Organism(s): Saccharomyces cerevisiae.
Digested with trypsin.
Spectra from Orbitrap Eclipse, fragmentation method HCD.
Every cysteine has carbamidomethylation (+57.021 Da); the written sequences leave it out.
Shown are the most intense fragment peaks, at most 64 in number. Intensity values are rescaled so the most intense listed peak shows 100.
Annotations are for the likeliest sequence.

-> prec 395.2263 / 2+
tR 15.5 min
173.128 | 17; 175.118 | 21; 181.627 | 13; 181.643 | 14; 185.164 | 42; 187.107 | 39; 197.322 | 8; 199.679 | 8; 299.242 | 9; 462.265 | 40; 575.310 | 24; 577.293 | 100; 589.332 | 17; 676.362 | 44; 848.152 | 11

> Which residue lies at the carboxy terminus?
That is arginine (R).

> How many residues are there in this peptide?
7 amino acid residues.

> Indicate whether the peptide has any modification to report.
The answer is no.

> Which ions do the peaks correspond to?
y(1) +R (175.118), y(4) +SLS (462.265), y(5) +D (577.293), y(6) +V (676.362), a(2) (185.164)

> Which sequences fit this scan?
LVDSLSR 0.98

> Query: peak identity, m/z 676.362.
m/z 676.362 is identified as y(6), representing the last 6 residues (VDSLSR), charge 1+.

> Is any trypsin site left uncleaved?
None were missed.

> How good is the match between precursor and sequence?
The m/z should be 395.2269 in theory, so the error is -1.5 ppm.